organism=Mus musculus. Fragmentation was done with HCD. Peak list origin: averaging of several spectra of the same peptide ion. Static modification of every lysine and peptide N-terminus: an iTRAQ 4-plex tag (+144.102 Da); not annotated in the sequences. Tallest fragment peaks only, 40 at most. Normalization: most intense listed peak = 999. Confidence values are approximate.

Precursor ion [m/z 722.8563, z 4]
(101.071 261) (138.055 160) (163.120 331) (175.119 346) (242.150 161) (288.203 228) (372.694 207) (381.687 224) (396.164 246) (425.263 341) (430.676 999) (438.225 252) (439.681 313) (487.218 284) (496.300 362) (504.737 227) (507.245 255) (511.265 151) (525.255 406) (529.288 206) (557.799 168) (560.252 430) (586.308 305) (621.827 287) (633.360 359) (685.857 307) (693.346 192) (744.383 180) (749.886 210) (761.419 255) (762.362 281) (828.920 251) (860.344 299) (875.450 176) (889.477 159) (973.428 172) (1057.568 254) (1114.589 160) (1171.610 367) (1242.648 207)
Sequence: S[+79.9663]HSSPASLQLGTGAGAAGGPAQQHAHLR - weak, 45%; alternatively SHSS[+79.9663]PASLQLGTGAGAAGGPAQQHAHLR - very weak, 25%; alternatively SHS[+79.9663]SPASLQLGTGAGAAGGPAQQHAHLR - very weak, 25%
These differ only in where the modification sits.
Annotation (top candidate):
(101.071 261)[immonium Q] (138.055 160)[n/a] (163.120 331)[n/a] (175.119 346)[y1] (242.150 161)[internal LQ] (288.203 228)[y2] (372.694 207)[n/a] (381.687 224)[n/a] (396.164 246)[b6(2+)] (425.263 341)[y3] (430.676 999)[b7-H2O(2+)] (438.225 252)[b3-H3PO4] (439.681 313)[b7(2+)] (487.218 284)[b8-H2O(2+)] (496.300 362)[y4] (504.737 227)[n/a] (507.245 255)[n/a] (511.265 151)[b9-H3PO4(2+)] (525.255 406)[b4-H3PO4] (529.288 206)[y9(2+)] (557.799 168)[y10(2+)] (560.252 430)[b9(2+)] (586.308 305)[y11(2+)] (621.827 287)[y12(2+)] (633.360 359)[y5] (685.857 307)[y14(2+)] (693.346 192)[b6-H3PO4] (744.383 180)[n/a] (749.886 210)[y16(2+)] (761.419 255)[y6] (762.362 281)[n/a] (828.920 251)[y18(2+)] (860.344 299)[b7-H2O] (875.450 176)[n/a] (889.477 159)[y7] (973.428 172)[b8-H2O] (1057.568 254)[y9] (1114.589 160)[y10] (1171.610 367)[y11] (1242.648 207)[y12]